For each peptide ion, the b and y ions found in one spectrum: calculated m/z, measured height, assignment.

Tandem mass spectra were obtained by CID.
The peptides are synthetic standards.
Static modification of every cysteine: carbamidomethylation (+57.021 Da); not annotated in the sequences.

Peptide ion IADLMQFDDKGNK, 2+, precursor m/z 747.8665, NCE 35
261.156 5 y2
300.155 57 b3
318.177 28 y3
338.667 10 y6++
412.201 3 y7++
413.239 16 b4
446.272 75 y4
476.230 6 y8++
541.750 17 y9++
544.280 27 b5
561.299 47 y5
589.282 8 b10++
598.292 61 y10++
617.792 10 b11++
655.806 72 y11++
672.339 25 b6
674.814 6 b12++
676.326 47 y6
691.324 35 y12++
819.407 13 b7
823.394 93 y7
934.434 100 b8
951.453 79 y8
1049.461 59 b9
1082.494 100 y9
1177.556 12 b10
1195.578 18 y10
1234.577 10 b11
1310.604 16 y11
1348.620 20 b12
1381.642 2 y12

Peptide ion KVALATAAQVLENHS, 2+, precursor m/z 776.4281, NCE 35
243.109 3 y2
299.208 5 b3
357.152 17 y3
412.292 12 b4
413.706 2 y7++
483.329 30 b5
484.743 6 y9++
486.194 23 y4
584.377 19 b6
598.356 2 b12++
599.278 42 y5
627.328 8 y12++
655.414 44 b7
698.347 27 y6
712.381 5 y14++
723.907 100 b14++
726.451 30 b8
826.405 17 y7
854.509 17 b9
897.442 73 y8
953.578 42 b10
968.480 47 y9
1066.662 41 b11
1069.527 75 y10
1140.564 59 y11
1195.704 25 b12
1253.648 19 y12
1309.747 23 b13
1324.686 38 y13
1423.754 16 y14

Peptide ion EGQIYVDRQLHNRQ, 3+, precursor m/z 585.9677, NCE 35
277.643 7 y4++
315.130 12 b3
334.185 2 y5++
417.220 12 y3
428.214 2 b4
476.265 61 y7++
481.241 12 b8++
533.779 34 y8++
545.270 5 b9++
554.279 27 y4
583.313 7 y9++
664.845 100 y10++
667.363 5 y5
670.341 7 b11++
721.387 93 y11++
785.416 12 y12++
795.422 2 y6
805.373 10 b7
813.927 10 y13++

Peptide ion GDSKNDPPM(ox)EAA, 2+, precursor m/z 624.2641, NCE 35
479.700 3 b9++
502.226 4 b5
534.223 13 y5
538.240 3 y10++
544.222 32 b10++
579.740 100 b11++
617.253 42 b6
631.276 35 y6
714.305 5 b7
746.303 8 y7
958.393 3 b9
1087.436 7 b10

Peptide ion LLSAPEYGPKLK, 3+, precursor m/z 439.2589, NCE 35
227.175 9 b2
353.218 3 y6++
466.266 4 y8++
501.785 2 y9++
545.301 100 y10++
601.843 6 y11++

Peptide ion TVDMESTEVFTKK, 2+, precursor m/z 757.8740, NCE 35
275.208 3 y2
316.150 16 b3
376.255 9 y3
426.745 5 y7++
447.191 2 b4
470.261 3 y8++
523.324 20 y4
534.782 4 y9++
576.233 6 b5
600.302 29 y10++
622.392 14 y5
657.816 100 y11++
663.265 2 b6
684.821 3 b12++
707.350 11 y12++
751.435 6 y6
852.483 16 y7
893.356 4 b8
939.515 50 y8
992.424 3 b9
1068.557 32 y9
1139.493 2 b10
1199.598 13 y10
1240.540 2 b11
1314.625 35 y11
1368.635 1 b12

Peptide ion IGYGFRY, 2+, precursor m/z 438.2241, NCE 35
171.113 32 b2
182.081 7 y1
334.176 21 b3
338.182 7 y2
347.687 6 b6++
353.171 76 y5++
381.682 2 y6++
391.198 7 b4
485.251 22 y3
538.266 3 b5
542.272 89 y4
694.367 9 b6
705.336 100 y5
762.357 77 y6

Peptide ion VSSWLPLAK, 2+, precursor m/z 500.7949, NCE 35
187.108 29 b2
274.140 9 b3
407.745 42 y7++
428.287 22 y4
460.219 4 b4
541.371 20 y5
573.303 8 b5
727.450 13 y6
783.440 1 b7
814.482 100 y7
854.477 2 b8

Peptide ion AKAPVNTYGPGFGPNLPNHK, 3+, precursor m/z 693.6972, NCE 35
200.139 3 b2
271.176 5 b3
410.227 6 y7++
438.738 8 y8++
451.740 1 b9++
467.298 1 b5
495.267 17 y4
512.272 4 y9++
528.777 1 b11++
540.783 1 y10++
581.341 3 b6
589.309 15 y11++
602.311 6 b12++
608.352 5 y5
617.820 13 y12++
630.822 4 b13++
679.349 3 b14++
682.388 12 b7
722.394 3 y6
736.370 2 b15++
749.875 7 y14++
792.912 8 b16++
806.897 9 y15++
819.447 13 y7
841.438 1 b17++
845.452 4 b8
856.431 2 y16++
876.469 19 y8
898.460 1 b18++
902.473 6 b9
904.958 100 y17++
940.476 91 y18++
966.989 3 b19++
1004.524 2 y19++
1023.537 3 y9
1056.547 2 b11
1080.558 2 y10
1177.611 2 y11
1203.616 4 b12
1234.633 3 y12
1260.637 2 b13

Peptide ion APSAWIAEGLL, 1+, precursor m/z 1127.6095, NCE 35
513.246 4 b5
615.371 3 y6
626.330 19 b6
697.367 10 b7
801.451 2 y7
826.409 29 b8
883.431 20 b9
996.515 100 b10

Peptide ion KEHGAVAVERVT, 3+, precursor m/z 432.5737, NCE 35
262.135 11 b5++
302.177 24 y5++
311.669 50 b6++
337.695 18 y6++
347.188 100 b7++
375.235 11 y3
387.229 14 y7++
395.204 4 b3
396.722 57 b8++
422.748 3 y8++
452.225 3 b4
461.243 7 b9++
504.278 80 y4
519.788 2 y10++
523.262 18 b5
539.294 8 b10++
584.309 3 y11++
588.828 40 b11++
603.346 64 y5
622.331 21 b6
674.383 50 y6
693.368 17 b7
773.452 3 y7

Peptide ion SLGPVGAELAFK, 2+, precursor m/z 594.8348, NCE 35
201.123 5 b2
258.145 3 b3
294.181 5 y2
365.218 4 y3
454.266 7 b5
466.266 30 y9++
478.302 3 y4
494.777 100 y10++
511.287 2 b6
551.319 2 y11++
582.325 2 b7
607.345 4 y5
678.382 6 y6
711.367 1 b8
735.404 26 y7
824.451 2 b9
834.472 3 y8
895.488 4 b10
931.525 10 y9
988.546 43 y10
1042.557 4 b11

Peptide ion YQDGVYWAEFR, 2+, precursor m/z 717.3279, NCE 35
292.129 19 b2
322.187 13 y2
354.677 2 y5++
407.156 9 b3
436.208 2 y6++
451.230 11 y3
464.178 2 b4
485.743 3 y7++
514.253 1 y8++
522.267 26 y4
563.246 15 b5
571.767 4 y9++
635.796 7 y10++
708.346 100 y5
726.309 2 b6
871.410 100 y6
912.389 9 b7
970.478 10 y7
983.426 5 b8
1027.500 20 y8
1112.468 7 b9
1142.526 64 y9
1259.537 3 b10
1270.585 1 y10

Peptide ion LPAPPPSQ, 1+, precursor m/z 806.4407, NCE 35
331.161 5 y3
379.234 1 b4
428.214 25 y4
476.287 1 b5
525.267 100 y5
596.304 14 y6
660.372 4 b7
693.357 2 y7